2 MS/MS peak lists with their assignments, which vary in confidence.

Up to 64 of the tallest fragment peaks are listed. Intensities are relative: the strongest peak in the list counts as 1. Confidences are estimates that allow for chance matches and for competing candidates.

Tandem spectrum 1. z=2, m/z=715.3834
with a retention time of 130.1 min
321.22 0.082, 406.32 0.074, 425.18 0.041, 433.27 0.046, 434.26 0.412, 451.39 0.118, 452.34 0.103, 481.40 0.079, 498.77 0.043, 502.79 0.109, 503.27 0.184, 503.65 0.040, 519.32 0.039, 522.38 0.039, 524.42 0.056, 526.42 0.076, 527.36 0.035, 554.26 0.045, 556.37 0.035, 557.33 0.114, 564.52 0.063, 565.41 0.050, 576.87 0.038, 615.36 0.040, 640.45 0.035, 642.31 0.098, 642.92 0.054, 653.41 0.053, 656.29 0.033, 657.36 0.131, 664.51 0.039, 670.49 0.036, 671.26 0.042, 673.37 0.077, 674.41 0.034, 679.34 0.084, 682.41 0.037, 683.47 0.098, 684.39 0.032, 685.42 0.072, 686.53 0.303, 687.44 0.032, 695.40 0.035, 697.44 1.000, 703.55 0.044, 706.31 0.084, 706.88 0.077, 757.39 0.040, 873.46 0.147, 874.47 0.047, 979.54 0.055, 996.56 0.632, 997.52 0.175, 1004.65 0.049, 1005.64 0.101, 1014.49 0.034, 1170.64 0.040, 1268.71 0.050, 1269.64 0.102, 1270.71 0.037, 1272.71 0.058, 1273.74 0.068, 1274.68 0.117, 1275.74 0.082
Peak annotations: y5 = 673.37, y8^2+ +PPE = 498.77, b1 +(tmtpro)-E = 434.26, b4 +PPE = 757.39, b6 +QE = 1014.49, b6-NH3 = 997.52, precursor-NH3^2+ = 706.88
Putative peptide: (tmtpro)-EPPEQELQR
Confidence in the match: 0.90
Molecular formula: C55[13C]7H101N15[15N]2O21
Matched intensity: 14%
Bonds covered: 3 of 8
Measured neutral mass: 1428.752 Da
Stretches of unproven order: P2-E4, Q5-E6, L7-R9

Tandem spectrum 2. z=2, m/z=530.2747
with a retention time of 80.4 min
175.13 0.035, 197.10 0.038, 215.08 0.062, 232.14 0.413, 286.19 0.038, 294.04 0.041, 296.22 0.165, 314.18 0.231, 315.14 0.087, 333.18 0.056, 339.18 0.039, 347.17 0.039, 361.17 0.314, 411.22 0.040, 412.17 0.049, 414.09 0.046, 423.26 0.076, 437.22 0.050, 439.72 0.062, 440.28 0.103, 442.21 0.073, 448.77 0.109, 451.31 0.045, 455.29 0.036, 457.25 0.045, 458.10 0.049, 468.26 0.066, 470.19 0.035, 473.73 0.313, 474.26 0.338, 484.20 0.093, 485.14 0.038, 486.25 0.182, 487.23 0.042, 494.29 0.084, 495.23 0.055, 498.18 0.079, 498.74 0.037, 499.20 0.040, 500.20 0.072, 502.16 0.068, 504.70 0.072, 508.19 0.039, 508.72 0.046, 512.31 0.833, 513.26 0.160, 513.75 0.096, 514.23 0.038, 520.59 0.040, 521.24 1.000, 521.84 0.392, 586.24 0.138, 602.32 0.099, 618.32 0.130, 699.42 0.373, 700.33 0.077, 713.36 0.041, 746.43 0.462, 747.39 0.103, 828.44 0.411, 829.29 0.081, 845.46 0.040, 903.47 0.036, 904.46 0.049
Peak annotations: y2 +GR = 232.14, y3 +D = 347.17, y6 +WRR = 845.46, b6 = 828.44, y4-NH3 = 486.25
Putative peptide: (ac)-ATWRRDGR
Confidence in the match: 0.60
Lower-ranked matches: another sequence or form - 0.40
Measured neutral mass: 1058.535 Da

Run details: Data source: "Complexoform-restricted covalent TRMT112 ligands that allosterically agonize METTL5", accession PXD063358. Sample organism: Homo sapiens. Digest: trypsin. Method used for fragmentation: CID.